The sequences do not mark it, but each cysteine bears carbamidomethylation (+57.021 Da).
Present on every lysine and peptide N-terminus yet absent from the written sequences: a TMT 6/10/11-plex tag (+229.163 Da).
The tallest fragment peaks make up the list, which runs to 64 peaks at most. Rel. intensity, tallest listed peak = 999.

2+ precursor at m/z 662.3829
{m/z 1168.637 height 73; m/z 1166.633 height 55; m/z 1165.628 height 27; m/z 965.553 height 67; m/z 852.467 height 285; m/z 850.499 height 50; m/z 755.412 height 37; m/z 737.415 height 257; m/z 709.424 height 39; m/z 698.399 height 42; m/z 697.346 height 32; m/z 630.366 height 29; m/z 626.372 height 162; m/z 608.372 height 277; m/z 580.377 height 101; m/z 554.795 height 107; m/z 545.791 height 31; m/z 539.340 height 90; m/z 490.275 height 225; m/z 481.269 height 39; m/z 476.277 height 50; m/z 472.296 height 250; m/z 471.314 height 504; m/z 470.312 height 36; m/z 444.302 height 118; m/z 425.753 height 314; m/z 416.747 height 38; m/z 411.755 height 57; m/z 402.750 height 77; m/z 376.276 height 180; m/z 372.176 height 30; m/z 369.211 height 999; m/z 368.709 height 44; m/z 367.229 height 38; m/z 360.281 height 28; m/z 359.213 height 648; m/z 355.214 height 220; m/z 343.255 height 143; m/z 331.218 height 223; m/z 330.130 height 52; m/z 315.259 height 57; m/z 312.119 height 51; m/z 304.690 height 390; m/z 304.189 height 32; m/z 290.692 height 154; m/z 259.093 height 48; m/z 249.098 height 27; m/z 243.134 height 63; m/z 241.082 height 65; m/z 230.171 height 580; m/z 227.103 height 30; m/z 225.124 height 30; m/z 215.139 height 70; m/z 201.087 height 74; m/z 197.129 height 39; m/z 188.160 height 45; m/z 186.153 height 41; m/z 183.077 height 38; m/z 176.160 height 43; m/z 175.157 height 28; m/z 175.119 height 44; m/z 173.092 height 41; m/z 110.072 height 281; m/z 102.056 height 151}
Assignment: ELPESYK, probability 99%
Mods: only the fixed ones; Theoretical neutral mass: 1322.7488 Da; Precursor mass error: +1.9 ppm; Explained intensity: 34%; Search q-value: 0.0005; From protein: Nucleoside diphosphate-linked moiety X motif 6 (Nudt6, Q8CH40); Protein positions: 301-307; Protein's organism: Mus musculus; Measured neutral mass: 1322.751 Da
Matched peaks: 102.056 immonium E | 227.103 int(PE) | 230.171 whole tag | 331.218 a1 | 359.213 b1 | 376.276 y1 | 444.302 a2 | 472.296 b2 | 539.340 y2 | 626.372 y3 | 698.399 b4 | 755.412 y4 | 852.467 y5 | 965.553 y6

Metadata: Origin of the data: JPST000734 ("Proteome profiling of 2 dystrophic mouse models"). Sampled organism(s): Mus musculus. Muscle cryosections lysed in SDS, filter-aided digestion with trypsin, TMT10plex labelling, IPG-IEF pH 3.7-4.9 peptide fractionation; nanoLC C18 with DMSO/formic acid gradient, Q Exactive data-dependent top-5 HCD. The sample: strain: C57BL/6 background; material: tibialis anterior muscle; health: mixed: healthy and Duchenne muscular dystrophy models; time: 80 weeks of age; multiplexed genotypes: wild type, mdx, mdx52 (3 mice each); fraction: IEF fraction 48. Digestion: trypsin. Which instrument and fragmentation? Q Exactive and HCD.